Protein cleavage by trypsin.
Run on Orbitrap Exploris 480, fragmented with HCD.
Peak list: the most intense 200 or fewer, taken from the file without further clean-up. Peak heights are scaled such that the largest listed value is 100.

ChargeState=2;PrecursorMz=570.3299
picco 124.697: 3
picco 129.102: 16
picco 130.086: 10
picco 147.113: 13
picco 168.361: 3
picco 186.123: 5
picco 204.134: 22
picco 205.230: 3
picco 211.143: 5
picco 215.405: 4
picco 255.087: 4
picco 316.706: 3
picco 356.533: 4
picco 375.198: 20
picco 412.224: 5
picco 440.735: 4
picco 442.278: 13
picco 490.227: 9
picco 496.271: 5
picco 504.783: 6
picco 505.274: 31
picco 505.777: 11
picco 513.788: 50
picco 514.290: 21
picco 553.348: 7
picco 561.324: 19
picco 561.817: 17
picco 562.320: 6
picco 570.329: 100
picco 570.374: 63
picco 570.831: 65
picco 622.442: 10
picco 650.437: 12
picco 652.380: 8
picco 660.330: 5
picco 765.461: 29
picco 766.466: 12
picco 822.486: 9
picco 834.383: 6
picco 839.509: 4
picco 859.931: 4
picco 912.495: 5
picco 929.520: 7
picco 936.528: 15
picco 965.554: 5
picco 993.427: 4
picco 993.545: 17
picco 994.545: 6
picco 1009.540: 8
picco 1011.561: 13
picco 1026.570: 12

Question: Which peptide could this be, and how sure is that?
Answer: LPIRGIDGNGK [confident, 99%]

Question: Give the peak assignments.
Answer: y1 147.113 | y2 204.134 | y4 375.198 | y5 490.227 | y7 660.330 | y9 929.520 | y10 1026.570 | y10^2 513.788 | b2 211.143 | b6 650.437 | b7 765.461 | b8 822.486 | b9 936.528 | b10 993.545 | y1-18 129.102 | y1-17 130.086 | y2-18 186.123 | y9-17 912.495 | y10-17 1009.540 | y10-18^2 504.783 | y10-17^2 505.274 | a6 622.442 | a10 965.554 | precursor-18^2 561.324 | precursor-17^2 561.817 | precursor^2 570.329 | int PIRGID 652.380 | y10-17^2 isotope 505.777 | y10^2 isotope 514.290 | precursor-17^2 isotope 562.320 | precursor^2 isotope 570.831 | b7 isotope 766.466 | b10 isotope 994.545

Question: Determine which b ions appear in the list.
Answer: b2, b6, b7, b8, b9 and b10.

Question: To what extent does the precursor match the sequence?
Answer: Taking 570.3302 as the calculated m/z, the error equals -0.5 ppm.

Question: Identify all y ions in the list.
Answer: y1, y2, y4, y5, y7, y9 and y10.

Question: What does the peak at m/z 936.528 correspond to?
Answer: m/z: 936.528 | Ion: b9 | Description: the first 9 residues (LPIRGIDGN), charge 1+